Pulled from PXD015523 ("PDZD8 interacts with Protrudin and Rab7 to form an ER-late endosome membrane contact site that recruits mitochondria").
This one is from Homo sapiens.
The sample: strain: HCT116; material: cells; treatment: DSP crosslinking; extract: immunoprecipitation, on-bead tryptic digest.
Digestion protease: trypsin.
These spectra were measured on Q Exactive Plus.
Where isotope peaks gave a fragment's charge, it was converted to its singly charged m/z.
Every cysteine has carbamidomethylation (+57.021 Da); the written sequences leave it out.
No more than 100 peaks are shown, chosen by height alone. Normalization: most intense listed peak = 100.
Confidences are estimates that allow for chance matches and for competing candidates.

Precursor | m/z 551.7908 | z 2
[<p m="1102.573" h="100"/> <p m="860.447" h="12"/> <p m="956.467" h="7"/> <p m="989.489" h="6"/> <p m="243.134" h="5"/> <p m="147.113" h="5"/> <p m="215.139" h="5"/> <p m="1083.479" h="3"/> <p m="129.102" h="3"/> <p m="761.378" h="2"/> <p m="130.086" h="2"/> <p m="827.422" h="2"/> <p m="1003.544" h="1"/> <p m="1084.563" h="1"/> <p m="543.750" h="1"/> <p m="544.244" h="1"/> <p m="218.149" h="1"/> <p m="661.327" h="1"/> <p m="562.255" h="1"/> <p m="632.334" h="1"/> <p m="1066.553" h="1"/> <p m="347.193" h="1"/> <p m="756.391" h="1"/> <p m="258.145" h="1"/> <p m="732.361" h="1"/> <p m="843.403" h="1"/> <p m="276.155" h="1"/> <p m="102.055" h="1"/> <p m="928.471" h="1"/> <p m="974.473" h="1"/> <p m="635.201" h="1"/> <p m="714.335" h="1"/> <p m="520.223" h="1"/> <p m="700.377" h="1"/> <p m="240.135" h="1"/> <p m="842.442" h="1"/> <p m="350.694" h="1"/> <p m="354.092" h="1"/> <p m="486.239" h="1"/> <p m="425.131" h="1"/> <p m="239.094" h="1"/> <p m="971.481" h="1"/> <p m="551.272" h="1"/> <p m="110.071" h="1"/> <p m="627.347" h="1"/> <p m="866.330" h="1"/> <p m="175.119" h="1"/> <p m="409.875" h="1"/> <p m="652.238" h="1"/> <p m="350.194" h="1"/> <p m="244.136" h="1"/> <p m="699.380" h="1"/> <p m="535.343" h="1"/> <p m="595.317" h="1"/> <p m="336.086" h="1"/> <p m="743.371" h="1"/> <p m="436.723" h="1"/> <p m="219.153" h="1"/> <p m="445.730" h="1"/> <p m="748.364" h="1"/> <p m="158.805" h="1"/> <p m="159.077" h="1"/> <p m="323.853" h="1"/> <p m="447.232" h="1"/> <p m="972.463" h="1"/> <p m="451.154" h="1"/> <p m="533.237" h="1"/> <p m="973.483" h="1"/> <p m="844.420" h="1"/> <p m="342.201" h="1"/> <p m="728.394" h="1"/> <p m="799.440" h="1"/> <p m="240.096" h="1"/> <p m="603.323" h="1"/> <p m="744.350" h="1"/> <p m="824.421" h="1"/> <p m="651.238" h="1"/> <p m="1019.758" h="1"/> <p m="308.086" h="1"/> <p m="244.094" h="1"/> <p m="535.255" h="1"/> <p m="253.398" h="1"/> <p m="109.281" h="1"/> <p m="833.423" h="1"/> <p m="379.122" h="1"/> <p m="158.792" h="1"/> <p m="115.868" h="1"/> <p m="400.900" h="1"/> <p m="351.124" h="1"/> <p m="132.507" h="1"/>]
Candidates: {"LEVEREAEK": 0.99}
Elemental formula: C46H79N13O18; Protein's organism: Homo sapiens; Observed mass: 1101.567 Da; Order not fixed by the main ion series: none
Peak assignments: {"147.113": "y1", "276.155": "y2", "347.193": "y3", "632.334": "y5", "761.378": "y6", "860.447": "y7", "989.489": "y8", "243.134": "b2", "342.201": "b3", "627.347": "b5", "756.391": "b6", "827.422": "b7", "956.467": "b8", "129.102": "y1-H2O", "130.086": "y1-NH3", "258.145": "y2-H2O", "743.371": "y6-H2O", "744.350": "y6-NH3", "842.442": "y7-H2O", "971.481": "y8-H2O", "972.463": "y8-NH3", "486.239": "y8-H2O^2", "215.139": "a2", "728.394": "a6", "928.471": "a8", "1102.573": "precursor", "102.055": "imm(E)", "244.136": "b2 iso1"}